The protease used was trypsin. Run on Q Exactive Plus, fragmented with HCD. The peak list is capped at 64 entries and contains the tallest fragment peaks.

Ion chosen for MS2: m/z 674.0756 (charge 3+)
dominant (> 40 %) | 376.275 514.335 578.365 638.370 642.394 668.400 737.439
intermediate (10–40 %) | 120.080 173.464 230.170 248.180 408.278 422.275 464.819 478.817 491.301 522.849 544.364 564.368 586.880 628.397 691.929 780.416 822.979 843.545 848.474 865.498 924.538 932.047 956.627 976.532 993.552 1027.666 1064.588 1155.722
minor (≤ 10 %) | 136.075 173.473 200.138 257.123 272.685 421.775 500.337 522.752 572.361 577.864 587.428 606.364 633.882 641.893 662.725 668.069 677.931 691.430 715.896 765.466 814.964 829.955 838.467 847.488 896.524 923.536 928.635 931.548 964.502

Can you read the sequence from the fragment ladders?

For the precursor at m/z 674.0756 in charge state 3+, the neutral mass is 2019.205 Da.

The y-ion series, read from the C-terminus, with a start of 19.018 (water plus a proton):
y1 376.275: +357.257 = K(+229.16)
y2 491.301: +115.026 = D
y3 638.370: +147.069 = F
y4 737.439: +99.069 = V
y5 865.498: +128.059 = Q
y6 993.552: +128.054 = Q
y7 1064.588: +71.036 = A
MH+ exceeds the last y ion by 955.62, corresponding to a gap, left open

The b series goes from the N-terminus, and its starting value is a proton (1.007):
b1 587.428: +586.421 = K(+229.16) with the terminal +229.16
b ion 843.545: +256.117 = maybe Q + Q
b ion 956.627: +113.082 = L/I
b ion 1027.666: +71.039 = A
b ion 1155.722: +128.056 = Q

These singly charged ions give only part of the sequence: (+229.16)-K(+229.16)[256.117 Da]LAQQVFDK(+229.16). Leu and Ile weigh the same, so both are written L.

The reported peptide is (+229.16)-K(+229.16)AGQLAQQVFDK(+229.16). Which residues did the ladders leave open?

256.117 Da is AGQ, whose residues add up to 256.117.
Peptide mass: 2019.209 Da (calculated).

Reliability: 0.99
Fragment ions:
120.08	immonium F
230.17	intact tag
257.12	internal QQ
376.28	y1
422.28	b4(2+)
478.82	b5(2+)
491.30	y2
514.34	b6(2+)
578.37	b7(2+)
587.43	b1
633.88	b8-NH3(2+)
638.37	y3
642.39	b8(2+)
668.07	precursor-H2O(3+)
668.40	precursor-NH3(3+)
691.93	b9(2+)
737.44	y4
765.47	b10(2+)
822.98	b11(2+)
843.55	b4
847.49	y5-H2O
848.47	y5-NH3
865.50	y5
928.64	a5
956.63	b5
976.53	y6-NH3
993.55	y6
1027.67	b6
1064.59	y7
1155.72	b7